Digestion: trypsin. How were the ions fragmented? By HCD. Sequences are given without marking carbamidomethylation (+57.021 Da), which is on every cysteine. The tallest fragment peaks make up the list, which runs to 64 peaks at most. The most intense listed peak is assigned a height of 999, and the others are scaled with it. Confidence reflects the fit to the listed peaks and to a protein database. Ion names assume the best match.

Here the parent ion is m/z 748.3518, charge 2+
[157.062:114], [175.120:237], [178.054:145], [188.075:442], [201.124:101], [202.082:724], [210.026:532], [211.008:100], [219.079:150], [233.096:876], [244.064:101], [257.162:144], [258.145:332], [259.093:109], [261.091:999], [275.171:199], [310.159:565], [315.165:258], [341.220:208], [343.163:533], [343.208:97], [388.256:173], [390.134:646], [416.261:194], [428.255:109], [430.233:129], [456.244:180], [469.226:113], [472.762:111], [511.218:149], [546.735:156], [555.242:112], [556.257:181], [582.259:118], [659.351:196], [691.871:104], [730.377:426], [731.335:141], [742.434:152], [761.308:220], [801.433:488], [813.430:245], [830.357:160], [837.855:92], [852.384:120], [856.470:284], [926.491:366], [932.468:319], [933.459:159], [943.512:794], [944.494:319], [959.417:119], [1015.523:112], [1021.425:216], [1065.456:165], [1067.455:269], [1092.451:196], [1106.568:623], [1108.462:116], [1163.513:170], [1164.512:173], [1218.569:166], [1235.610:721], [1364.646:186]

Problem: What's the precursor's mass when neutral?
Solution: The expression (m/z − 1.00728) × 2 evaluates to 1494.689 Da.

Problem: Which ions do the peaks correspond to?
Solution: 275.171: y2 | 388.256: y3 | 742.434: y4 | 856.470: y5 | 943.512: y6 | 1106.568: y7 | 1235.610: y8 | 1364.646: y9 | 261.091: b2 | 390.134: b3 | 257.162: y2-H2O | 258.145: y2-NH3 | 233.096: a2 | 556.257: internal SNK(bio)

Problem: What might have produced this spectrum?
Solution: MEEYSNK(bio)IQK 0.90